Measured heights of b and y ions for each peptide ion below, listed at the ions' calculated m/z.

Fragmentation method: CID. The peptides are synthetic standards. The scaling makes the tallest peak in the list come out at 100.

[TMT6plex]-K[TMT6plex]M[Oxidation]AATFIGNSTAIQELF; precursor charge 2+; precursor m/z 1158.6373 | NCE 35
1019.556;100 b15^2
1076.098;49 b16^2
834.463;42 b12^2
891.005;31 b13^2
955.034;31 b14^2
1237.738;21 b7
1124.654;11 b6
1781.003;11 b13
587.428;10 b1
748.421;9 b10^2
798.945;9 b11^2
876.538;9 b4
977.585;9 b5
1408.802;7 b9
1667.919;7 b12
1079.537;6 y10
704.905;5 b9^2
805.501;4 b3
1294.759;4 b8
734.464;3 b2
1495.834;3 b10
1596.882;3 b11
536.271;2 y4
647.883;2 b8^2
821.440;2 y7
1022.515;2 y9
1192.621;2 y11
649.356;1 y5
908.472;1 y8
1339.689;1 y12

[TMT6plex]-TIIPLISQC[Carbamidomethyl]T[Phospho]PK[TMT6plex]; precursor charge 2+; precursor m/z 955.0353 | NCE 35
473.328;100 y2
767.523;35 b5
557.386;31 b3
1436.742;23 b10
1352.685;21 y9
444.302;20 b2
654.343;20 y3
376.276;18 y1
789.930;17 y11^2
880.607;15 b6
331.218;11 b1
1255.728;9 b9
1029.464;7 y6
676.846;5 y9^2
1095.698;4 b8
1533.795;4 b11
733.388;3 y10^2
814.373;3 y4
571.778;2 y7^2
967.639;2 b7
1142.548;2 y7
1465.769;2 y10

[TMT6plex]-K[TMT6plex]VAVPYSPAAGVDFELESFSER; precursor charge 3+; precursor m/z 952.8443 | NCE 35
856.602;100 b4
857.501;74 b13^2
1258.559;60 y10
602.379;59 b7^2
750.453;59 b11^2
931.035;52 b14^2
686.497;51 b2
827.391;49 y15^2
428.805;48 b4^2
1414.649;44 y12
721.942;42 b10^2
1116.718;42 b6
870.907;38 y16^2
867.421;36 y7
1203.750;35 b7
799.987;31 b12^2
1143.532;31 y9
625.294;26 y5
996.463;26 y8
558.863;24 b6^2
1000.965;24 y18^2
1653.776;21 y15
757.534;20 b3
379.270;19 b3^2
995.556;19 b15^2
754.337;18 y6
587.428;15 b1
1485.686;15 y13
1357.627;12 y11
707.828;10 y12^2
1160.135;8 b18^2
1371.840;8 b9
343.752;7 b2^2
743.346;7 y13^2
1341.707;7 b21^2
538.262;6 y4
1052.098;6 b16^2
1556.723;6 y14
477.331;5 b5^2
650.905;5 b8^2
778.865;5 y14^2
391.194;4 y3
294.218;3 b1^2
629.783;3 y10^2
1050.500;3 y19^2
1277.186;3 b20^2
1740.807;3 y16
498.735;2 y8^2
572.269;2 y9^2
1233.670;2 b19^2
1442.877;2 b10
1499.899;2 b11
1903.871;2 y17
313.151;1 y5^2
679.317;1 y11^2
1135.552;1 y21^2
1300.803;1 b8
1598.967;1 b12

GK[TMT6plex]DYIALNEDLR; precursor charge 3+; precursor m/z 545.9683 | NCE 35
530.314;100 b3
495.795;74 b7^2
646.315;51 y5
439.253;44 b6^2
532.273;44 y4
403.230;43 y3
830.437;43 y7
288.203;34 y2
759.400;26 y6
415.287;25 b2
472.264;23 y8^2
674.851;21 b10^2
731.393;21 b11^2
693.377;15 b4
175.119;13 y1
380.203;10 y6^2
617.337;8 b9^2
806.461;8 b5
877.498;5 b6
347.192;3 b4^2
943.521;3 y8
611.309;2 y10^2

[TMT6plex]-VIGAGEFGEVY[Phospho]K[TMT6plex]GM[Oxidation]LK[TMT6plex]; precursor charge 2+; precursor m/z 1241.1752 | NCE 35
756.445;100 b6
1089.578;99 b9
1188.646;90 b10
903.514;88 b7
1020.518;82 y14^2
1077.060;66 y15^2
570.381;46 b4
1725.905;46 y10
442.323;40 b2
1293.704;38 y6
960.535;36 b8
1578.837;34 y9
1788.934;34 b12
376.276;33 y1
627.403;33 b5
1050.675;32 y5
499.344;30 b3
1053.541;30 b15^2
693.417;28 y4
1392.773;27 y7
489.360;26 y2
1911.969;24 y12
1431.676;22 b11
996.999;21 b14^2
1845.955;14 b13
923.481;13 b13^2
956.488;13 y12^2
863.456;12 y10^2
636.395;9 y3
992.007;9 y13^2
1983.006;9 y13
927.977;8 y11^2
1992.991;8 b14
761.411;4 y8^2
894.971;3 b12^2
1854.948;3 y11
1521.815;2 y8

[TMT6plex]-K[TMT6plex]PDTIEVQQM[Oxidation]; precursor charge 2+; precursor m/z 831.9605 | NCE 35
799.508;100 b3
749.438;52 b9^2
685.408;18 b8^2
587.428;15 b1
1241.751;15 b7
571.845;11 b6^2
621.379;10 b7^2
1142.682;10 b6
1369.809;10 b8
1076.493;7 y9
1013.640;6 b5
864.413;5 y7
294.112;2 y2
422.170;2 y3
521.239;2 y4
900.555;2 b4
650.281;1 y5
763.365;1 y6

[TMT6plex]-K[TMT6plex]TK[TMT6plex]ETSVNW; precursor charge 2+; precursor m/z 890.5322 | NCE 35
788.487;100 b8^2
731.466;26 b7^2
681.932;23 b6^2
587.428;18 b1
638.416;7 b5^2
1193.636;6 y8
688.476;5 b2
1092.589;2 y7
1174.776;2 b4
418.208;1 y3
1461.924;1 b7

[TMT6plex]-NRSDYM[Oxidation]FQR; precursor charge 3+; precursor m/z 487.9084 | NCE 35
351.690;100 b4^2
481.705;22 y7^2
644.303;18 b8^2
760.345;17 y5
303.178;10 y2
450.246;8 y3
580.274;7 b7^2
433.222;6 b5^2
438.189;6 y6^2
175.119;5 y1
250.661;5 b2^2
506.740;5 b6^2
294.177;3 b3^2
597.281;3 y4
380.676;1 y5^2

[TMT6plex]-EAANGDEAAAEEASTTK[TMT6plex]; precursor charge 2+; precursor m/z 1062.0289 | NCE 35
787.378;100 b6
1336.679;52 y11
916.421;37 b7
987.458;37 b8
736.440;31 y5
865.483;26 y6
1207.637;25 y10
665.403;24 y4
1129.532;22 b10
994.525;21 y7
1136.600;21 y9
1387.617;19 b12
615.330;17 b4
1258.575;17 b11
430.250;16 b2
359.213;15 b1
477.323;15 y2
501.287;15 b3
376.276;14 y1
578.371;13 y3
1508.728;13 y13
1458.655;11 b13
847.408;8 y15^2
1622.771;8 y14
1693.808;7 y15
1764.845;7 y16
1451.706;6 y12
672.351;5 b5
1545.687;5 b14
1747.782;4 b16
1065.562;3 y8
1646.734;2 b15
726.357;1 y12^2

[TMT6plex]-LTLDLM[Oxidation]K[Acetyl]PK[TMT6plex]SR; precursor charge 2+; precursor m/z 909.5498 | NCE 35
672.413;100 b4
1146.687;45 y7
716.462;36 y4
573.847;22 y7^2
886.567;19 y5
785.497;16 b5
1102.638;12 b7
343.254;11 b1
444.302;11 b2
1475.845;10 y10
557.386;9 b3
1261.714;9 y8
822.494;6 b10^2
1033.603;6 y6
738.426;5 y10^2
932.532;5 b6
1374.798;4 y9
1643.981;4 b10
600.349;3 b8^2
631.360;3 y8^2
619.409;1 y3
687.902;1 y9^2
778.978;1 b9^2
1199.691;1 b8
1556.949;1 b9

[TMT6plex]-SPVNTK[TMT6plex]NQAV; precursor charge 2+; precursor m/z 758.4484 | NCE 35
699.909;100 b9^2
664.390;80 b8^2
1199.715;63 b7
600.361;36 b7^2
317.202;28 b1
543.340;15 b6^2
1003.573;15 y7
889.530;11 y6
788.483;9 y5
513.323;8 b3
728.414;8 b5
627.366;7 b4
551.825;5 y8^2
1085.672;4 b6
1102.642;3 y8

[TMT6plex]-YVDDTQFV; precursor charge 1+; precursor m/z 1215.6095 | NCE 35
722.356;100 b4
951.462;69 b6
1098.531;66 b7
607.329;48 b3
823.404;29 b5
393.234;8 b1
492.302;7 b2

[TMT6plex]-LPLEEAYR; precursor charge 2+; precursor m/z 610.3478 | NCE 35
877.441;100 y7
343.254;34 b1
811.476;23 b5
409.219;19 y3
682.434;19 b4
538.262;18 y4
882.513;17 b6
1045.577;8 b7
553.391;5 b3
175.119;2 y1
667.305;2 y5
780.389;2 y6
338.182;1 y2
440.307;1 b2